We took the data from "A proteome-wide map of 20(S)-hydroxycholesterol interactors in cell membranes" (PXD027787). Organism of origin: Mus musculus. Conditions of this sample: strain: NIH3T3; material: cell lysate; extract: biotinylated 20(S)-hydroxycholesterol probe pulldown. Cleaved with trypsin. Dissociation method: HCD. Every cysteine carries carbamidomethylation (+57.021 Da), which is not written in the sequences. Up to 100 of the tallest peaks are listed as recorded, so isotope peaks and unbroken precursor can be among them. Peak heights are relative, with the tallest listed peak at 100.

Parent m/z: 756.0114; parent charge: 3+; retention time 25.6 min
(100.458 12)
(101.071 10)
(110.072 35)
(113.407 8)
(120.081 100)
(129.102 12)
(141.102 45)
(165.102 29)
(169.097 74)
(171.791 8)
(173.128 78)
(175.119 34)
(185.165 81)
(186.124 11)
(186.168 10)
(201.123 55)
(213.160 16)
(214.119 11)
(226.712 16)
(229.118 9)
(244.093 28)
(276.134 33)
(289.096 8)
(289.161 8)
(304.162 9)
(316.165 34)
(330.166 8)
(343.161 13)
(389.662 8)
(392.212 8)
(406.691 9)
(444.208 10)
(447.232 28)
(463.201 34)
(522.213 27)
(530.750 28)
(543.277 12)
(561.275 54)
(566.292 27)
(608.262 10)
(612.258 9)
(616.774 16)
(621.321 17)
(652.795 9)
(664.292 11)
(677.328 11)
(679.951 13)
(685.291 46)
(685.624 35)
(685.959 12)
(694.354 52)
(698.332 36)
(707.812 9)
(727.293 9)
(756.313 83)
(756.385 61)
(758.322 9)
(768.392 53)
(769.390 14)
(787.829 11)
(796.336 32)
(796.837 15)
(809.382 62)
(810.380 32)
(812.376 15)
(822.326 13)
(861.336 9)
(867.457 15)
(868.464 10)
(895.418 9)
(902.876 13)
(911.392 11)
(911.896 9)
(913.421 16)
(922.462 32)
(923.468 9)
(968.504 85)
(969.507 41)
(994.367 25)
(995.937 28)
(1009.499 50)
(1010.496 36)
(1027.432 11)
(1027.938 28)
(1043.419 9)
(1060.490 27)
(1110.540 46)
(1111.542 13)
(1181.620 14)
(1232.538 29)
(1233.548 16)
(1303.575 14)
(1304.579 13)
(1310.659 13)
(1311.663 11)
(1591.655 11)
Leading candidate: VIPAFM[Oxidation]CQAGDFTNHNGTGGR (99%)
Modifications: oxidation on M6 | Formula: C95H144N30O31S2 | Monoisotopic mass: 2265.0055 Da | Mass error: +3.0 ppm | Taxon: Mus musculus | Neutral mass: 2265.012 Da | Order taken from the database: V1-I2, P3-M6, C7-Q8, G10-D11, G17-T18
Peak identities:
101.071 → imm Q
110.072 → imm H
120.081 → imm F
175.119 → y1
185.165 → a2
186.168 → a2 M+1
213.160 → b2
244.093 → internal AGD
289.161 → y3
316.165 → internal PAF
406.691 → y8²⁺
447.232 → y5
463.201 → internal PAFM[Oxidation]
530.750 → y10²⁺
561.275 → y6
608.262 → y12-NH3²⁺
616.774 → y12²⁺
685.291 → y19³⁺
685.624 → y19³⁺ M+1
685.959 → y19³⁺ M+2
698.332 → y7
707.812 → y14-NH3²⁺
787.829 → y15-NH3²⁺
796.336 → y15²⁺
796.837 → y15²⁺ M+1
812.376 → y8
861.336 → y16-NH3²⁺
895.418 → y9-H2O
913.421 → y9
1027.432 → y19²⁺
1060.490 → y10
1232.538 → y12
1233.548 → y12 M+1
1303.575 → y13
1304.579 → y13 M+1
1591.655 → y15